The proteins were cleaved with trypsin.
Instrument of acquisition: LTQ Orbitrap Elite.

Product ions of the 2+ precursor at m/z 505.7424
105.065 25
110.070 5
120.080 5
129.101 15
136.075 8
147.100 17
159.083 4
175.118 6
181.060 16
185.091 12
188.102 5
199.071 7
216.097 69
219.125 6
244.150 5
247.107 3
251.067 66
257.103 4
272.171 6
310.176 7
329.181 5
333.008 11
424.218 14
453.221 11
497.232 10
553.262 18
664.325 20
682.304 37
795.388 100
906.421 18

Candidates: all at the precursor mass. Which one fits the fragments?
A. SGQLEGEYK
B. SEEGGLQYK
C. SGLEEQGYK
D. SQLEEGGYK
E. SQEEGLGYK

D (SQLEEGGYK). Series b and y, matched ions: 1 for A, 1 for B, 1 for C, 7 for D and 3 for E.

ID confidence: 0.99
Peak annotations: {"795.388": "y7", "216.097": "b2", "682.304": "y6", "906.421": "y8-NH3", "553.262": "y5", "129.101": "y1-H2O", "424.218": "y4", "453.221": "y8-H2O 2+", "497.232": "precursor-NH3 2+", "136.075": "Imm-Y", "310.176": "y2", "199.071": "b2-NH3", "329.181": "b3", "188.102": "a2"}